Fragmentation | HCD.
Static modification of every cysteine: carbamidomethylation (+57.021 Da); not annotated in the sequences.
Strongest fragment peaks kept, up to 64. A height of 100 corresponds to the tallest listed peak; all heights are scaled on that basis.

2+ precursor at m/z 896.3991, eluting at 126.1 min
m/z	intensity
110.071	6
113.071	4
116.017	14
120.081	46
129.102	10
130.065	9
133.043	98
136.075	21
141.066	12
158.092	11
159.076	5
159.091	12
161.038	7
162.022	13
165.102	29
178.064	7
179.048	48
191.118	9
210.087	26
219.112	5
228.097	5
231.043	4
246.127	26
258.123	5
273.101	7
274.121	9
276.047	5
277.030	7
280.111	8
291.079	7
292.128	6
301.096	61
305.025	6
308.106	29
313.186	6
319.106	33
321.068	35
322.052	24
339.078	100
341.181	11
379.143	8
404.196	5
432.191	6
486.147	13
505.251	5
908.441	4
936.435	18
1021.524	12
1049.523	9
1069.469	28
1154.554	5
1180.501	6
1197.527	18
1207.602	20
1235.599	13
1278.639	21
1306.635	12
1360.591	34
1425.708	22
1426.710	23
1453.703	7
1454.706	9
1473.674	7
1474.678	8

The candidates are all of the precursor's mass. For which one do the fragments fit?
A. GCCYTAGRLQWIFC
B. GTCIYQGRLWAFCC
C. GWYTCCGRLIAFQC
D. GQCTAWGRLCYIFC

GTCIYQGRLWAFCC (B). Matched b and y fragment ions: 1 for A, 15 for B, 1 for C and 1 for D.

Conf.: 0.99
Assigned peaks: 120.081: imm. F, 133.043: imm. C(cam), 136.075: imm. Y, 141.066: b2-H2O, 159.076: b2, 159.091: imm. W, 161.038: y1-H2O, 179.048: y1, 191.118: internal-AF-CO, 219.112: internal-AF, 246.127: internal-CI-CO, 258.123: internal-WA, 274.121: internal-CI, 280.111: internal-FC-CO, 292.128: internal-YQ, 301.096: b3-H2O, 308.106: internal-FC, 319.106: b3, 321.068: y2-H2O, 339.078: y2, 379.143: internal-AFC, 404.196: a4, 432.191: b4, 486.147: y3, 505.251: internal-YQGR, 908.441: a8, 936.435: b8, 1021.524: a9, 1049.523: b9, 1069.469: y8, 1180.501: y9-NH3, 1197.527: y9, 1207.602: a10, 1235.599: b10, 1278.639: a11, 1306.635: b11, 1360.591: y10, 1425.708: a12, 1426.710: a12 13C, 1453.703: b12, 1454.706: b12 13C, 1473.674: y11, 1474.678: y11 13C